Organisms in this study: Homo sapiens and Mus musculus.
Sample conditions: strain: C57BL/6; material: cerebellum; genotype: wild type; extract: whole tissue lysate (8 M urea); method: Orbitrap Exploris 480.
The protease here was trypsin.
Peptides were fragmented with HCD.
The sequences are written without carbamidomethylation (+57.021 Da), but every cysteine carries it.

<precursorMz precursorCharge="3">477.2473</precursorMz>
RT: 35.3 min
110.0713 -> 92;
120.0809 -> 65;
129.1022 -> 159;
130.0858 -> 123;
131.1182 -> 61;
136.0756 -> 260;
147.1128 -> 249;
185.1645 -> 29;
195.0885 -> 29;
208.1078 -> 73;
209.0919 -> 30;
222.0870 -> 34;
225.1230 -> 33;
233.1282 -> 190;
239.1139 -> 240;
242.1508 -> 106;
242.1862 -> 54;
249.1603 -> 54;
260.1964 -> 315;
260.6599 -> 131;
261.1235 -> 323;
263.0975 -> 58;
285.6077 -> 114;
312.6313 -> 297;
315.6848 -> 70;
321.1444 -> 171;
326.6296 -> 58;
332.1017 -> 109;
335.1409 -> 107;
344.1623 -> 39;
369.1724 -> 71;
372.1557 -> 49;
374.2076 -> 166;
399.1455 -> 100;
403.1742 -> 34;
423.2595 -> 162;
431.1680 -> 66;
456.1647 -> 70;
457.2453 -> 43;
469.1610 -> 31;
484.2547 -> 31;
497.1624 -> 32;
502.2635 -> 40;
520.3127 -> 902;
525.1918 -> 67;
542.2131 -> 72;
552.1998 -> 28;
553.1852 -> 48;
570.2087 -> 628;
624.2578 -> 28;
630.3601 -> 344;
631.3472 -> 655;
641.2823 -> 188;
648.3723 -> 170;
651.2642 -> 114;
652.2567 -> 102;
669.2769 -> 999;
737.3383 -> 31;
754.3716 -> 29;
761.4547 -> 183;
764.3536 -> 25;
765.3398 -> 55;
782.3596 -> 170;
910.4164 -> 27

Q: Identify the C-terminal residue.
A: It is lysine (K).

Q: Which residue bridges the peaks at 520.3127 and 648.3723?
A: The gap equals 128.0596 and corresponds to glutamine (Q), which has a residue mass of 128.0586.

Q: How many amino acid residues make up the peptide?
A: Its length is 12 residues.

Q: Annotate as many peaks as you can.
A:
ion	m/z
immonium H	110.07
y1-H2O	129.10
y1-NH3	130.09
immonium Y	136.08
y1	147.11
internal PY-CO	233.13
b2	239.11
internal LQ	242.15
y2-H2O	242.19
y2	260.20
y4^2	260.66
internal PY	261.12
b5^2	285.61
b6-NH3^2	326.63
internal CGN	332.10
b6^2	335.14
internal PYL	374.21
b3	399.15
y3	423.26
internal CGNV	431.17
b4	456.16
internal HCGN	469.16
internal LQPY	502.26
y4	520.31
a5	542.21
b5-H2O	552.20
b5-NH3	553.19
b5	570.21
y5-NH3	631.35
a6	641.28
y5	648.37
b6-H2O	651.26
b6-NH3	652.26
b6	669.28
y6	761.45
b7-H2O	764.35
b7-NH3	765.34
b7	782.36
b8	910.42

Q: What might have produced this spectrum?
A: THCGNVLQPYLK
P(correct): 99%

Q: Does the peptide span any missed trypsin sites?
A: Zero missed sites.

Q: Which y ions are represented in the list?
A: y1, y2, y3, y4, y5 and y6.